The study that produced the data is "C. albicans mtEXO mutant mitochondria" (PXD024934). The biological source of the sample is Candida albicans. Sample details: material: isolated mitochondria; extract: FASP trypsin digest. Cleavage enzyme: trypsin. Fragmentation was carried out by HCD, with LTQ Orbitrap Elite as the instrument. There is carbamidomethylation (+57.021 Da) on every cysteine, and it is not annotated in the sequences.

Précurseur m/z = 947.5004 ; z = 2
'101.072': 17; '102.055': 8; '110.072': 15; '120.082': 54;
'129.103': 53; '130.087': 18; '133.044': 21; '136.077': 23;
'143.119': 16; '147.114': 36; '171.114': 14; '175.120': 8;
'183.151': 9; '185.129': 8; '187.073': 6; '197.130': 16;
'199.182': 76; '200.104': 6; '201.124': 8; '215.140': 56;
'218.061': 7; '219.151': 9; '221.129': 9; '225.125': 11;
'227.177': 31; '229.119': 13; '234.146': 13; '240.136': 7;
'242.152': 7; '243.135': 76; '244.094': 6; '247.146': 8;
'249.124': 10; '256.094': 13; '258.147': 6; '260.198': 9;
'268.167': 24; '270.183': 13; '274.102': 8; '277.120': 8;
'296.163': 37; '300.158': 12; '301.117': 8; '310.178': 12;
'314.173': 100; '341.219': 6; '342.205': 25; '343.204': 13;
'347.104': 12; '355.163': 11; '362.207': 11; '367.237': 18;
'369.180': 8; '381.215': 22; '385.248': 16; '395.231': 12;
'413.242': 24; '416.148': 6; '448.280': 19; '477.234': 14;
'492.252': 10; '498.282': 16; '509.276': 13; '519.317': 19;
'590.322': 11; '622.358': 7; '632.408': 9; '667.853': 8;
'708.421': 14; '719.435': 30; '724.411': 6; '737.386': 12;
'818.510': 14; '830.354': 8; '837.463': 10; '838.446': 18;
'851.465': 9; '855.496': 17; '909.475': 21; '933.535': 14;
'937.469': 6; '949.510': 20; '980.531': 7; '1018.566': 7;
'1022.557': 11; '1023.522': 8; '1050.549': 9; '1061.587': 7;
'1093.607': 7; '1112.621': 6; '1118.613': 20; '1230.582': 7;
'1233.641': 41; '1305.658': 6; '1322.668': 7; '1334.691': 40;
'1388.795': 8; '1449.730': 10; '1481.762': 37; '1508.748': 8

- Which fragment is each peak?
  147.114: y1 +K
260.198: y2 +L
448.280: y4 +ST
519.317: y5 +A
632.408: y6 +L
719.435: y7 +S
818.510: y8 +V
933.535: y9 +D
1061.587: y10 +Q
1118.613: y11 +G
1233.641: y12 +N[Deamidated]
1334.691: y13 +T
667.853: y13²⁺
1481.762: y14 +F
243.135: b2 +EL
314.173: b3 +A
413.242: b4 +V
129.103: y1-H2O
130.087: y1-NH3
225.125: b2-H2O
296.163: b3-H2O
395.231: b4-H2O
102.055: a1
215.140: a2
385.248: a4
143.119: internal AV-CO
171.114: internal AV
185.129: internal LA
201.124: internal SL
219.151: internal VF-CO
221.129: internal FT-CO
244.094: internal QD
247.146: internal VF
249.124: internal FT
301.117: internal N[Deamidated]GQ
101.072: imm. Q
120.082: imm. F

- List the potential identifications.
    ELAVFTN[Deamidated]GQDVSLASTLK (0.99)